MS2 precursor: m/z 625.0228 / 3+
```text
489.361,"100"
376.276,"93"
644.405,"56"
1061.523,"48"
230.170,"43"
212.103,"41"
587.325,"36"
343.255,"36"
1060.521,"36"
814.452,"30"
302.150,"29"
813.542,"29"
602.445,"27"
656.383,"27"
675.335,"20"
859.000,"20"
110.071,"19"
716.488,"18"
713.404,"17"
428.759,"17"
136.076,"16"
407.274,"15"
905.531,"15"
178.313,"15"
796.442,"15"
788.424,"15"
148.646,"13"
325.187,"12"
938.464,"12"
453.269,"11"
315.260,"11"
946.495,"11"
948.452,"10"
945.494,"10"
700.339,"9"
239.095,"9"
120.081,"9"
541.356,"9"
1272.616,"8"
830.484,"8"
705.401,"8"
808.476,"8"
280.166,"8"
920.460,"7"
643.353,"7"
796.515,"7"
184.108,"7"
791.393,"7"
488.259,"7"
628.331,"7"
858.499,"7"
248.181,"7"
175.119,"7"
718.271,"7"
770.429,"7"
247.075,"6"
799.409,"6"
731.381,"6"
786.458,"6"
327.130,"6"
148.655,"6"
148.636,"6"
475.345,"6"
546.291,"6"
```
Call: (tmt)-LPTDGTMDPNILK(tmt)
Conf.: near certain, 99%
Calculated mass: 1872.0432 Da
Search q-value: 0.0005
Precursor neutral mass: 1872.047 Da
Identified fragments: {"184.108": "internal PN-CO", "212.103": "internal PN", "230.170": "cleaved tag", "247.075": "internal MD", "315.260": "a1", "325.187": "internal PNI", "327.130": "internal DPN", "343.255": "b1", "376.276": "y1", "407.274": "y5²⁺", "489.361": "y2", "541.356": "b3", "602.445": "y3", "656.383": "b4", "713.404": "b5", "716.488": "y4", "786.458": "a6", "796.442": "b6-H2O", "796.515": "y5-NH3", "813.542": "y5", "814.452": "b6", "945.494": "b7", "946.495": "b7 iso1", "1060.521": "b8"}

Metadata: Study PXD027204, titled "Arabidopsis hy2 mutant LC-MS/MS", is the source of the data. Biological source: Arabidopsis thaliana. Conditions of this sample: strain: Col-4; material: seedlings; genotype: wild type; medium: half-strength Murashige and Skoog, 1% sucrose, agar; fraction: 5. Enzyme used for proteolysis: trypsin. Data were collected with HCD fragmentation on Orbitrap Fusion Lumos.